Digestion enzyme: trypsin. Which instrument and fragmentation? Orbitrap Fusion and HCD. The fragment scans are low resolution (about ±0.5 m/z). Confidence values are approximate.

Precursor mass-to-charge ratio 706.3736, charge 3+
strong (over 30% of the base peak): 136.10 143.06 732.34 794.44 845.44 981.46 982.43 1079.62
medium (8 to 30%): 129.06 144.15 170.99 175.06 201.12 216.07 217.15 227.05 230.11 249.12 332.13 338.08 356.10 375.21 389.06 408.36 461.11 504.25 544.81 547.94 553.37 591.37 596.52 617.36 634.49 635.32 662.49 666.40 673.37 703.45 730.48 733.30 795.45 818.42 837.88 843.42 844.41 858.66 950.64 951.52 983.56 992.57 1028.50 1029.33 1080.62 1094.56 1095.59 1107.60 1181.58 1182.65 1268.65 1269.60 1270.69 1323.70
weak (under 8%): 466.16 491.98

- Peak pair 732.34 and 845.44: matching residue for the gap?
  It works out to 113.10, which fits leucine or isoleucine (L/I) (residue mass 113.08).

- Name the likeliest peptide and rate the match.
  NTISHIQPFSFLDLESLR
Confidence: 99%

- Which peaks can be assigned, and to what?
  175.06 y1; 216.07 b2; 375.21 y3; 504.25 y4; 553.37 b5; 617.36 y5; 662.49 y11^2; 666.40 b6; 732.34 y6; 733.30 y6 13C; 794.44 b7; 795.45 b7 13C; 845.44 y7; 951.52 y16^2; 992.57 y8; 1079.62 y9; 1080.62 y9 13C; 1107.60 b10-H2O; 1323.70 y11

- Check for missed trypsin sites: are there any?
  None.

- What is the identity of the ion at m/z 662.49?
  The identity of the m/z 662.49 peak is y11^2: the last 11 residues (PFSFLDLESLR), charge 2+.